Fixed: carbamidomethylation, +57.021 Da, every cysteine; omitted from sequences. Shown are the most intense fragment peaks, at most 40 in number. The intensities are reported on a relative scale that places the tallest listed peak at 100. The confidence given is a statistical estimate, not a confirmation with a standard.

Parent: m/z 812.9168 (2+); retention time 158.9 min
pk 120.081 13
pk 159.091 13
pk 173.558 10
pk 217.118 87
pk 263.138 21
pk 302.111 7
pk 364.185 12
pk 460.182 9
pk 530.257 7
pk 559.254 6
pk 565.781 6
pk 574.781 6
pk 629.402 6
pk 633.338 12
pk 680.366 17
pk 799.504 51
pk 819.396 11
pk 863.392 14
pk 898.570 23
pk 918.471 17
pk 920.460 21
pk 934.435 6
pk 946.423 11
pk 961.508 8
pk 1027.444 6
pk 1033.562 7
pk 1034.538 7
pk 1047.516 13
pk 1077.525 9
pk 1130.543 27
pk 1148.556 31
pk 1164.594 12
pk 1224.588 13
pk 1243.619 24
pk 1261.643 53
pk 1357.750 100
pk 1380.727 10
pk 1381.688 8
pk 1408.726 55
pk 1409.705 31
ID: LAPVDHGEVETLFPT
Confidence: secure
Other possibilities: -
Modifications: none; Calculated monoisotopic mass: 1623.8144 Da; Precursor mass error: +2.8 ppm; Residues whose order the peaks leave open: L1-H6, G7-E8, P14-T15
Marked peaks: 120.081 F immonium; 217.118 y2; 364.185 y3; 565.781 b11-H2O(2+); 574.781 b11(2+); 633.338 b6; 819.396 b8; 918.471 b9; 1047.516 b10; 1130.543 b11-H2O; 1148.556 b11; 1243.619 b12-H2O; 1261.643 b12; 1408.726 b13

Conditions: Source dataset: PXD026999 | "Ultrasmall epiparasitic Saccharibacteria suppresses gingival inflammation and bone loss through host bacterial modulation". Sample: Schaalia odontolytica. Recorded for this sample: material: cell wall; medium: brain heart infusion (BHI) broth; time: 24 h growth; extract: mutanolysin-released cell wall proteins. Protease: trypsin. Data acquired on Orbitrap Fusion.